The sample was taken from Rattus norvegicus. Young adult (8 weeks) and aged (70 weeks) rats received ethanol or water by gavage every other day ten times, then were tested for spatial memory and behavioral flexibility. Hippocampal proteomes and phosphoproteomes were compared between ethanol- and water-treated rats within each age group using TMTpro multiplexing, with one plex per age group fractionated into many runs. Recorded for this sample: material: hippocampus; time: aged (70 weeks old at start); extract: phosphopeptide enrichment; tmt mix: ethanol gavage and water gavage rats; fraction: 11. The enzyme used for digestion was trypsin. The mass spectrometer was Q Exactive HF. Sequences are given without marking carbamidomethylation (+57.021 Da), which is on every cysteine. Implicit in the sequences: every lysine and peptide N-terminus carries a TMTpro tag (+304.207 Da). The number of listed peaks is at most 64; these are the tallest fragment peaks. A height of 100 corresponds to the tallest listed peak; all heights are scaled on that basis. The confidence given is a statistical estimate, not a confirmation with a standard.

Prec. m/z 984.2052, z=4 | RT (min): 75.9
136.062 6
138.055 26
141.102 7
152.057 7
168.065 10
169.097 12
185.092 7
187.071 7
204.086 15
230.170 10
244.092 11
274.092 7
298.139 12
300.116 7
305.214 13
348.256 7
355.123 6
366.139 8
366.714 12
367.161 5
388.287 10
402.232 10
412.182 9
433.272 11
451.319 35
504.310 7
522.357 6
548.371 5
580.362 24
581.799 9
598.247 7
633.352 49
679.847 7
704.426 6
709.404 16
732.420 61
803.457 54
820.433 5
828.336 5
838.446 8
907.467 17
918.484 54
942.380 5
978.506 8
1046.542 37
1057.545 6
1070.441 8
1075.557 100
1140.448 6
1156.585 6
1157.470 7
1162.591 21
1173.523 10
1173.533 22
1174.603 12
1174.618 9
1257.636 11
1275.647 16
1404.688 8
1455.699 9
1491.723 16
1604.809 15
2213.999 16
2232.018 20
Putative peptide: QAEVADQQTTDLPAENGETENQSPAS[+79.9663]EEEK [very strong, 99%]
Elemental formula: C146[13C]14H256N39[15N]4O69P; Monoisotopic mass: 3932.7934 Da; Precursor error: -0.4 ppm; Matched intensity: 75%; Backbone bonds with an ion: 16 of 29; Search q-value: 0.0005; Protein: High-mobility group nucleosome binding domain 1 (Hmgn1, Q5U1W8); Organism: Rattus norvegicus; Order taken from the database: T10-D11, P13-S23, P24-S26
Ion assignments: [(451.319, "y(1)"), (580.362, "y(2)"), (709.404, "y(3)"), (838.446, "y(4)"), (1173.533, "y(7)"), (433.272, "b(1)"), (504.310, "b(2)"), (633.352, "b(3)"), (732.420, "b(4)"), (803.457, "b(5)"), (918.484, "b(6)"), (1046.542, "b(7)"), (1174.603, "b(8)"), (1275.647, "b(9)"), (1491.723, "b(11)"), (1604.809, "b(12)"), (820.433, "y(4)-H2O"), (907.467, "y(5)-H3PO4"), (978.506, "y(6)-H3PO4"), (1075.557, "y(7)-H3PO4"), (1162.591, "y(8)-H3PO4"), (581.799, "y(8)-H3PO4++"), (1404.688, "y(10)-H3PO4"), (2232.018, "y(18)-H3PO4"), (1156.585, "b(8)-H2O"), (1257.636, "b(9)-H2O"), (704.426, "a(4)"), (141.102, "internal PA-CO"), (169.097, "internal PA"), (185.092, "internal SP"), (187.071, "internal AD"), (244.092, "internal DQ"), (298.139, "internal PAE"), (412.182, "internal PAEN"), (598.247, "internal PAENGE"), (305.214, "intact tag")]